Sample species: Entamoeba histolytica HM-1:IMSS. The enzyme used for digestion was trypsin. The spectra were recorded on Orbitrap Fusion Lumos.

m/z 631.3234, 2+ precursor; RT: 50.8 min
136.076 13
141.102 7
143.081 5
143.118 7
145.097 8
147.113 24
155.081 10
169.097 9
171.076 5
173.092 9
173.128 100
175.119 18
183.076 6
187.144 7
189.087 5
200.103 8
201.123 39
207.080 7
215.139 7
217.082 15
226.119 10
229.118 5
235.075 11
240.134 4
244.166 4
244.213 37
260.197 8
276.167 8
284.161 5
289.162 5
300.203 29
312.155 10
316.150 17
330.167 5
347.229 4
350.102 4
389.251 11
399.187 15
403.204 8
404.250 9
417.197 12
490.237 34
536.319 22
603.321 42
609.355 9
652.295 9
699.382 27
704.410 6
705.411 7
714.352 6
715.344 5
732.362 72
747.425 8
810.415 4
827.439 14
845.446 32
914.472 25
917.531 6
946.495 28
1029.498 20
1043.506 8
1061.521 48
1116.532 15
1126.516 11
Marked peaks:
* 173.128 = a2
* 732.362 = y6
* 1061.521 = y9
* 603.321 = y5
* 201.123 = b2
* 490.237 = y4
* 845.446 = y7
* 946.495 = y8
* 175.119 = y1
* 316.150 = b3
* 399.187 = b4-H2O
* 217.082 = DT internal
* 827.439 = y7-H2O
* 417.197 = b4
* 312.155 = LDT-H2O internal
* 403.204 = y3
* 1043.506 = y9-H2O
* 215.139 = TL internal
* 187.144 = TL-CO internal
* 714.352 = y6-H2O
* 189.087 = DT-CO internal
* 229.118 = LD internal
* 330.167 = LDT internal
* 289.162 = y2
Proposed peptide: SLDTLELSNNR (0.99)
Mods: none | Chemical formula: C51H88N16O21 | Monoisotopic mass: 1260.6310 Da | Precursor mass error: +1.0 ppm | Explained intensity: 56% | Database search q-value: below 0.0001 | From protein: Leucine-rich repeat containing protein (EHI_119950, C4M989) | Residues: 177-187 | Observed mass: 1260.632 Da | Order not fixed by the main ion series: S1-L2
Apparently also in the isolation window: M[Oxidation]SDSQYFLTR, charge 2, m/z 632.29; its peaks: b2 235.075, y2 276.167, b3 350.102, y3 389.251, y4 536.319, y5 699.382, y7 914.472, y8 1029.498, y9 1116.532